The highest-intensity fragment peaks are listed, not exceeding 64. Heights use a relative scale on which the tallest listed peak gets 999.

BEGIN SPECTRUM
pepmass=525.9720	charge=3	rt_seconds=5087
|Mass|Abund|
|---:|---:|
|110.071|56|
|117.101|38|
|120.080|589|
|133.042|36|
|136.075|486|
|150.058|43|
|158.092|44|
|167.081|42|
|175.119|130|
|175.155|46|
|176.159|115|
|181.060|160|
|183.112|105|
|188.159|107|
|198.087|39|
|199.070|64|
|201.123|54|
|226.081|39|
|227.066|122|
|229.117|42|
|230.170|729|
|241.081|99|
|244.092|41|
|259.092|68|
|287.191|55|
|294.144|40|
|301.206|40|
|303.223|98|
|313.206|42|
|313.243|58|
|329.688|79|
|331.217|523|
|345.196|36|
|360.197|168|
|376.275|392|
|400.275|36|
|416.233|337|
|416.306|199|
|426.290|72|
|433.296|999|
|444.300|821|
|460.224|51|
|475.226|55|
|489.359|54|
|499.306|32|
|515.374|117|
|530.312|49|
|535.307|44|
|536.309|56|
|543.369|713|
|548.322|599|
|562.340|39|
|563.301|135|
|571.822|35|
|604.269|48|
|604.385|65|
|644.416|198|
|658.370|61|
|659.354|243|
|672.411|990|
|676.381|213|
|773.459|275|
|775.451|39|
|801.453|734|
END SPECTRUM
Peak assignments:
internal VE-CO: 201.123
internal VE: 229.117
intact tag: 230.170
internal EE-H2O: 241.081
internal QD: 244.092
internal EE: 259.092
a1: 303.223
y4-H2O 2+: 329.688
b1: 331.217
y1: 376.275
a2: 416.306
b2-H2O: 426.290
y2: 433.296
b2: 444.300
a3: 515.374
y3-H2O: 530.312
b3: 543.369
y3: 548.322
a4: 644.416
y4-H2O: 658.370
y4-NH3: 659.354
b4: 672.411
y4: 676.381
a5: 773.459
y5: 775.451
b5: 801.453
Match: (+229.16)-TIVEEVQDGK(+229.16)
Confidence: 99%
Formula: C63[13C]8H120N14[15N]2O23 | Theoretical neutral mass: 1574.8921 Da | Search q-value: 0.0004 | Organism: Homo sapiens | Observed mass: 1574.894 Da | Order taken from the database: none

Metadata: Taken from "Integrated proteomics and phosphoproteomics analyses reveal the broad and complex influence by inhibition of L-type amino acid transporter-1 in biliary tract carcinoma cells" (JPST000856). Organism of origin: Homo sapiens. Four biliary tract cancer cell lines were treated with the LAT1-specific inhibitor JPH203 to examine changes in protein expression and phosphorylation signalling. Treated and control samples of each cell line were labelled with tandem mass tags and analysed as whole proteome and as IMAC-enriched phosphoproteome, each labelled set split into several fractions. The sample: strain: KKU-213; material: biliary tract cancer cells; extract: whole proteome. Protease: trypsin. Note that the instrument was Q Exactive.